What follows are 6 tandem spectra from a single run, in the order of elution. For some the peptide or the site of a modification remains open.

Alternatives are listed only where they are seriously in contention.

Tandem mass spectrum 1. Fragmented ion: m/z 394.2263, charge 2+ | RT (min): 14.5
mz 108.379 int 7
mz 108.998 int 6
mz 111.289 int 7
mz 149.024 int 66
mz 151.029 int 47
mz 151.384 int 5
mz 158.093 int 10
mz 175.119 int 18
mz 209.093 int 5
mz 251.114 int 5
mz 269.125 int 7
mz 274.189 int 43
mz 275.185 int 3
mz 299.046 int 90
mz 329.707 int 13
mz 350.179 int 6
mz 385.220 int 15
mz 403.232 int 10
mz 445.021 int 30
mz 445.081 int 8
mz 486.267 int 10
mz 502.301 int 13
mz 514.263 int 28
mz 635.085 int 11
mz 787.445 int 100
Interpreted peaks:
y1 175.119
y2 274.189
y3 403.232
b4 385.220
b5 514.263
a2 158.093
a5 486.267
p 787.445
Peptide call: ANAKEVR, probable

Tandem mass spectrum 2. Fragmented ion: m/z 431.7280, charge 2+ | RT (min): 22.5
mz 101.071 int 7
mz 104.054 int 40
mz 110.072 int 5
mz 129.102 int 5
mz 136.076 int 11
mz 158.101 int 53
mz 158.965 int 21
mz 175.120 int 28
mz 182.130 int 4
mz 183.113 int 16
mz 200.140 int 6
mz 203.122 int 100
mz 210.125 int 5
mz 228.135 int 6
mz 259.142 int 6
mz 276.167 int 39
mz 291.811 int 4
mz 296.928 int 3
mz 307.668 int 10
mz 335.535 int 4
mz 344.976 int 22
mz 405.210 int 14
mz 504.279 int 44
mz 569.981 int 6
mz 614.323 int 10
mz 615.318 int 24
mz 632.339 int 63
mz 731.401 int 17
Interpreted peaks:
y1 175.120
y2 276.167
y3 405.210
y4 504.279
y5 632.339
y6 731.401
y2-NH3 259.142
y5-H2O 614.323
y5-NH3 615.318
y5-H2O^2 307.668
a2 203.122
int(VQ-CO) 200.140
int(VQ) 228.135
immonium Q 101.071
immonium M 104.054
Peptide call: MVQVETR, secure

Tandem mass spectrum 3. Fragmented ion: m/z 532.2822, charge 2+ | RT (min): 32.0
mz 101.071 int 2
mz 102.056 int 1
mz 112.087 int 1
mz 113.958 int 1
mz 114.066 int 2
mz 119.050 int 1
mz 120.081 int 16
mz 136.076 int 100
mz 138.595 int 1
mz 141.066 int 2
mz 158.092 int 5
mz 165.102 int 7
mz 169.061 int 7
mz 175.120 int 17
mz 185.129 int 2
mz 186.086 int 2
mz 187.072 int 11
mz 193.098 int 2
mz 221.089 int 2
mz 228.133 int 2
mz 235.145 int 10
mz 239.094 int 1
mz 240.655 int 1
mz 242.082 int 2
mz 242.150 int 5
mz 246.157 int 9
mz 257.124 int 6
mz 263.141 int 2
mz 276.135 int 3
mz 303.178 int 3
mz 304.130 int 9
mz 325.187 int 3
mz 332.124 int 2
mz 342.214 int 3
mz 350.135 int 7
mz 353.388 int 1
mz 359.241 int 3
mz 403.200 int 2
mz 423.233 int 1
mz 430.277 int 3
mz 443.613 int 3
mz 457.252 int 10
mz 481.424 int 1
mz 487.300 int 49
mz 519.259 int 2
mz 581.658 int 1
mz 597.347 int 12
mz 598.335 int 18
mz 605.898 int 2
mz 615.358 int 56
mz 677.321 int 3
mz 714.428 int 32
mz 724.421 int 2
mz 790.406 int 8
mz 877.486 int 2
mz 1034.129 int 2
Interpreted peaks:
y1 175.120
y2 246.157
y3 359.241
y4 430.277
y5 487.300
y6 615.358
y7 714.428
y8 877.486
b2 187.072
b3 350.135
y1-NH3 158.092
y3-NH3 342.214
y6-NH3 598.335
b2-H2O 169.061
b3-H2O 332.124
a1 102.056
int(AI) 185.129
int(QG) 186.086
int(VQ) 228.133
int(YV-CO) 235.145
int(GAI) 242.150
int(QGA) 257.124
int(YV) 263.141
immonium Q 101.071
immonium R-NH3 112.087
immonium Y 136.076
Peptide call: EGYVQGAIAR, secure

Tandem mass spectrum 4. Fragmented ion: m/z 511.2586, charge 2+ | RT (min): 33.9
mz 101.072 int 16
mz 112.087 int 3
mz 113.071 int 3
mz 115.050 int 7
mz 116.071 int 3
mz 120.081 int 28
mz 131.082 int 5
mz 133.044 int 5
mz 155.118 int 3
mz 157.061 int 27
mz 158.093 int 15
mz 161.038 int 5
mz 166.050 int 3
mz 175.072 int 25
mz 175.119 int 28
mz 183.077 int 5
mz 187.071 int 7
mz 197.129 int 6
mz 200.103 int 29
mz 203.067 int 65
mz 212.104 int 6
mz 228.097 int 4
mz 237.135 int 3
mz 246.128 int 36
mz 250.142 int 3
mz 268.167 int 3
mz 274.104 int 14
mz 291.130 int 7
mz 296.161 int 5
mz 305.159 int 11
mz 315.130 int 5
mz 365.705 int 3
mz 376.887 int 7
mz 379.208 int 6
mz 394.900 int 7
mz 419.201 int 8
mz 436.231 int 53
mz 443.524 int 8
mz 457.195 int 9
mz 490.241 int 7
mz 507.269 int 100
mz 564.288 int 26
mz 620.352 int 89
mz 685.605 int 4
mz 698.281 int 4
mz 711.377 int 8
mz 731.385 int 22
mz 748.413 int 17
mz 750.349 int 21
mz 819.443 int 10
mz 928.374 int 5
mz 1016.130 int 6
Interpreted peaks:
y1 175.119
y3 379.208
y4 436.231
y5 507.269
y6 620.352
y7 748.413
y8 819.443
b2 203.067
b3 274.104
y1-NH3 158.093
y2-NH3 305.159
y4-NH3 419.201
y5-NH3 490.241
y7-NH3 731.385
a2 175.072
int(GG) 115.050
int(DA) 187.071
int(AQ) 200.103
int(DAQ) 315.130
immonium Q 101.072
immonium R-NH3 112.087
immonium F 120.081
Peptide call: SDAQLAGGFR, secure

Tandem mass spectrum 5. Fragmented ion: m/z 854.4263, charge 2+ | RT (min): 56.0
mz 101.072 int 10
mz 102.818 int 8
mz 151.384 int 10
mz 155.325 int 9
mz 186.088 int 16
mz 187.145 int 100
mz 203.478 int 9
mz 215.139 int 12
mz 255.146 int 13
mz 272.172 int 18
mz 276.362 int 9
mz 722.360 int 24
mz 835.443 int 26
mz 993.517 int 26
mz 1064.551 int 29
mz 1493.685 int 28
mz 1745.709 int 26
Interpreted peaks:
y2 272.172
y6 722.360
y7 835.443
y9 993.517
y10 1064.551
y14 1493.685
b2 215.139
y2-NH3 255.146
a2 187.145
int(GQ) 186.088
immonium Q 101.072
Peptide call: TIGQDEASAIVYGMPR, probable

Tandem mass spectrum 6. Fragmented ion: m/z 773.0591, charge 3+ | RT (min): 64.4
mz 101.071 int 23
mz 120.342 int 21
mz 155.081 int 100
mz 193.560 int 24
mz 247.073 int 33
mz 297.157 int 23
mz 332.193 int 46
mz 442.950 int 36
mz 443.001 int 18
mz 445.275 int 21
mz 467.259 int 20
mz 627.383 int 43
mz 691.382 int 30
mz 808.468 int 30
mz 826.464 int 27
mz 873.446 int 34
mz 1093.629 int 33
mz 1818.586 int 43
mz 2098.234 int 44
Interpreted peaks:
y3 332.193
y4 445.275
y6 691.382
b2 247.073
y6-CH4SO 627.383
y8-NH3 873.446
y11-CH4SO 1093.629
int(PGIQA) 467.259
immonium Q 101.071
Peptide call: MDSEGVNSLLNPGIQAVM(+15.99)IGQK, uncertain

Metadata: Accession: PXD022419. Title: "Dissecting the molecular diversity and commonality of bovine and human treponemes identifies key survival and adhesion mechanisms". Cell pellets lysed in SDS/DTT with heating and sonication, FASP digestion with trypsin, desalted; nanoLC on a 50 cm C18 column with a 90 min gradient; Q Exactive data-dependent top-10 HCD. Recorded for this sample: material: cell pellet. The sample was digested using trypsin. Instrument | Q Exactive.